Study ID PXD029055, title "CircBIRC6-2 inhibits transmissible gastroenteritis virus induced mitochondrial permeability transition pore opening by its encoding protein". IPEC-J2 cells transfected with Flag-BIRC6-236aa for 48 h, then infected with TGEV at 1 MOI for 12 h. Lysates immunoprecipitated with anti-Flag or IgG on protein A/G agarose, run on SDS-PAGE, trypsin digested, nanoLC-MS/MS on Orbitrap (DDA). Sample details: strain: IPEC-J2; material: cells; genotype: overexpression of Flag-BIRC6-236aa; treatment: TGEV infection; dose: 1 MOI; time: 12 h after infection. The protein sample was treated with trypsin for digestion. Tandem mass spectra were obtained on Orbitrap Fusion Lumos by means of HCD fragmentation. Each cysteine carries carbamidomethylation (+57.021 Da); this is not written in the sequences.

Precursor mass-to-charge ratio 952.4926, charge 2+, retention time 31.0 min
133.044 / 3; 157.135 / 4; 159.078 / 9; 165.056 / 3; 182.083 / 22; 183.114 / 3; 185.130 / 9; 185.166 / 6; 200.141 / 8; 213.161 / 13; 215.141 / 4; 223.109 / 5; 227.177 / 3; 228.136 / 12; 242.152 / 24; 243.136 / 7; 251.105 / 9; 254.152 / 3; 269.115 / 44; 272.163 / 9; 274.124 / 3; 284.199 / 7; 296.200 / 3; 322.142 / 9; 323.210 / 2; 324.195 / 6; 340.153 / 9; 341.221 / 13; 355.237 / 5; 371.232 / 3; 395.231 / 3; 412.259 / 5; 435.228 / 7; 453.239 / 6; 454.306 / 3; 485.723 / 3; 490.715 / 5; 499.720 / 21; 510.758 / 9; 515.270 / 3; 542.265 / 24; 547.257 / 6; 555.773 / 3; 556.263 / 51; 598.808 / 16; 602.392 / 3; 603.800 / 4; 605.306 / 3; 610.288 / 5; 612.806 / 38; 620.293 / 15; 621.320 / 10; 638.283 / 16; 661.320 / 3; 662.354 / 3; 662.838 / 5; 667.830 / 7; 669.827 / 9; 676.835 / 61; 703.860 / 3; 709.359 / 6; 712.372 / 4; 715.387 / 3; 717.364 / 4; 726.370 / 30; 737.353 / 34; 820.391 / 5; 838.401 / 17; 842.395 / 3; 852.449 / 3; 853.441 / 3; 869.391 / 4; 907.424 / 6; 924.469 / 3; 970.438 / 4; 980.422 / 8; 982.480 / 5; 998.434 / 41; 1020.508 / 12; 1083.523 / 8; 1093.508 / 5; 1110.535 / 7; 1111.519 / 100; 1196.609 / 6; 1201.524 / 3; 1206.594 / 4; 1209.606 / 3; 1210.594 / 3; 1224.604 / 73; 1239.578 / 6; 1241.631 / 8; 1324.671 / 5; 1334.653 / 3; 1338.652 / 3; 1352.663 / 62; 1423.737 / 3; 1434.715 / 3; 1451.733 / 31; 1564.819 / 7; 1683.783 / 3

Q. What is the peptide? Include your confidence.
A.
#1 LEEEHVTCLLQVLASY [0.90]

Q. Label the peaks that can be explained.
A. 182.083 = y1+ | 269.115 = y2+ | 340.153 = y3+ | 453.239 = y4+ | 243.136 = b2+ | 638.283 = b5+ | 737.353 = b6+ | 838.401 = b7+ | 998.434 = b8+ | 499.720 = b8++ | 1111.519 = b9+ | 556.263 = b9++ | 1224.604 = b10+ | 612.806 = b10++ | 1352.663 = b11+ | 676.835 = b11++ | 1451.733 = b12+ | 726.370 = b12++ | 1564.819 = b13+ | 251.105 = y2-H2O+ | 322.142 = y3-H2O+ | 435.228 = y4-H2O+ | 662.354 = y6-H2O+ | 820.391 = b7-H2O+ | 980.422 = b8-H2O+ | 490.715 = b8-H2O++ | 1093.508 = b9-H2O+ | 547.257 = b9-H2O++ | 1206.594 = b10-H2O+ | 603.800 = b10-H2O++ | 1334.653 = b11-H2O+ | 667.830 = b11-H2O++ | 1434.715 = b12-NH3+ | 717.364 = b12-H2O++ | 853.441 = b15-NH3++ | 215.141 = a2+ | 610.288 = a5+ | 709.359 = a6+ | 970.438 = a8+ | 1083.523 = a9+ | 1196.609 = a10+ | 1324.671 = a11+ | 1423.737 = a12+ | 157.135 = internal LA-CO | 159.078 = internal AS | 185.130 = internal LA | 185.166 = internal VL-CO | 200.141 = internal QV-CO | 213.161 = internal VL | 227.177 = internal LL | 228.136 = internal QV | 242.152 = internal LQ | 254.152 = internal LAS-H2O | 272.163 = internal LAS | 274.124 = internal CL | 284.199 = internal VLA | 341.221 = internal LQV | 355.237 = internal LLQ | 371.232 = internal VLAS | 412.259 = internal QVLA | 454.306 = internal LLQV | 515.270 = internal CLLQ | 133.044 = immonium C(cam)

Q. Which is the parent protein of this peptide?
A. Dual E2 ubiquitin-conjugating enzyme/E3 ubiquitin-protein ligase BIRC6 (A0A4X1TAP8), residues 4346 to 4361; the same sequence is also encoded elsewhere (other genes: 14).